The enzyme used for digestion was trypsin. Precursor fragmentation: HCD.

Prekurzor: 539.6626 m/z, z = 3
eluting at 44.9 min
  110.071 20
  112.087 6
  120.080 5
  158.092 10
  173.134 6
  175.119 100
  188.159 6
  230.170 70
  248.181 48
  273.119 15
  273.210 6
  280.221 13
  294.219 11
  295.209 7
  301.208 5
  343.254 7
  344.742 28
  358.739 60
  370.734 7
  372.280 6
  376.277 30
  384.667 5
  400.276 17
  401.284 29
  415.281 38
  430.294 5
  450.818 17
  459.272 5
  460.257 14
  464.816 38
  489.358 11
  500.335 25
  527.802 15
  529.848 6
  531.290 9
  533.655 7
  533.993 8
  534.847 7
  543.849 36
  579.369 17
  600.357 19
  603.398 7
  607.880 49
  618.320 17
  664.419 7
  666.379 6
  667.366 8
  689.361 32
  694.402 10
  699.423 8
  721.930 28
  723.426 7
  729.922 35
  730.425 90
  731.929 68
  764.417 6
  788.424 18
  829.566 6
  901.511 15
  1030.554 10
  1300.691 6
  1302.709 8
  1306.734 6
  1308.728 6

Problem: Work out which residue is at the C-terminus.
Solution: R = arginine.

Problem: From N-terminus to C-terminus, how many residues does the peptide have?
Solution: Length: 11 residues.

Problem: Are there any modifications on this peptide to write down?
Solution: Yes. Reportable: a TMT 6/10/11-plex tag on the N-terminus and a TMT 6/10/11-plex tag on K1.

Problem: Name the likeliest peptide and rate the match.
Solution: {"(tmt)-K(tmt)ELVASAGLDR": "99%"}

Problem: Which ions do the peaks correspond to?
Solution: y1 (175.119) | intact tag (230.170) | b2^2 (358.739) | b8^2 (607.880) | b4^2 (464.816) | b3^2 (415.281) | b6^2 (543.849) | y7 (689.361) | b10^2 (721.930) | b5^2 (500.335) | y8 (788.424) | b7^2 (579.369) | y6 (618.320) | y2-17 (273.119) | y9 (901.511) | y4 (460.257) | b1^2 (294.219) | y10 (1030.554) | y1-17 (158.092) | y5 (531.290) | precursor-17^3 (533.993) | b9^2 (664.419) | precursor-18^3 (533.655) | b6-18^2 (534.847) | imm(R-17) (112.087)

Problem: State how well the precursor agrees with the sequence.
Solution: The error is -0.2 ppm, given a calculated m/z of 539.6627.